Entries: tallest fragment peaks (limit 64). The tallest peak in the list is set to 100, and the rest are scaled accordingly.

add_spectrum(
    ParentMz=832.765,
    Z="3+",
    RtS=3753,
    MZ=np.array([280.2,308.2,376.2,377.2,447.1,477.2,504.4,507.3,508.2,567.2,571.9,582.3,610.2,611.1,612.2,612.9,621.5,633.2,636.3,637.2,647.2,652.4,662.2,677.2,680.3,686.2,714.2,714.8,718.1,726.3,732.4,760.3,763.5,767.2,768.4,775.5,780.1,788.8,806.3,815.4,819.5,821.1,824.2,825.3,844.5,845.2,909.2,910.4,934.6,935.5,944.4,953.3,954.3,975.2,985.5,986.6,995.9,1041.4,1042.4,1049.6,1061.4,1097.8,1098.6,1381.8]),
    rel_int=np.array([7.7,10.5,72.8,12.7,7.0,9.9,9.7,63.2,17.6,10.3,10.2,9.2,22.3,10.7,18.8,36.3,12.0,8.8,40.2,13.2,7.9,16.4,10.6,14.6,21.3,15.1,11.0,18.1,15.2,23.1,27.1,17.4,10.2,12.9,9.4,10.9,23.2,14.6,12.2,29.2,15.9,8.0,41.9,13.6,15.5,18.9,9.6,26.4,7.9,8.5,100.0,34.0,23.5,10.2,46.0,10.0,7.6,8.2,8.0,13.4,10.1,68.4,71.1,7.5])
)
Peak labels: 376.2 is y1 +K[TMT6plex], 507.3 is y2 +M, 636.3 is y3 +E, 767.2 is y4 +M, 824.2 is y5 +G, 953.3 is y6 +E, 477.2 is y6(2+), 612.9 is y9(2+) +ATV, 718.1 is y11(2+) +PL, 944.4 is y16(2+), 1097.8 is y19(2+) +PPL, 610.2 is b5, 806.3 is b7 +PV, 995.9 is b19(2+), 1061.4 is b20(2+) +M, 763.5 is b15-H2O(2+), 377.2 is y1 13C, 508.2 is y2 13C, 611.1 is b5 13C, 637.2 is y3 13C, 825.3 is y5 13C, 954.3 is y6 13C
Peptide call: [Acetyl]-MEPPLPVGAQPLATVEGMEMK[TMT6plex] (99%)
Elemental formula: C107[13C]4H183N24[15N]O33S3
Explained intensity: 50%
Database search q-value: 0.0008
Protein: Inositol polyphosphate 5-phosphatase OCRL (OCRL, Q01968)
Neutral mass: 2495.273 Da
Stretches of unproven order: M1-E2, P3-L5, P6-V7, G8-Q10, P11-L12, A13-V15

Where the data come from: Sample: Homo sapiens. Experimental condition: material: cells (streptavidin-enriched proximity-labeled proteins); genotype: doxycycline-inducible AT1R-APEX overexpression; extract: biotin-streptavidin enrichment; method: TMT multiplexed labeling, Orbitrap. The enzyme used for digestion was trypsin. MS2 fragmentation method: CID. Low-resolution MS/MS; allow 0.5 m/z on fragment masses.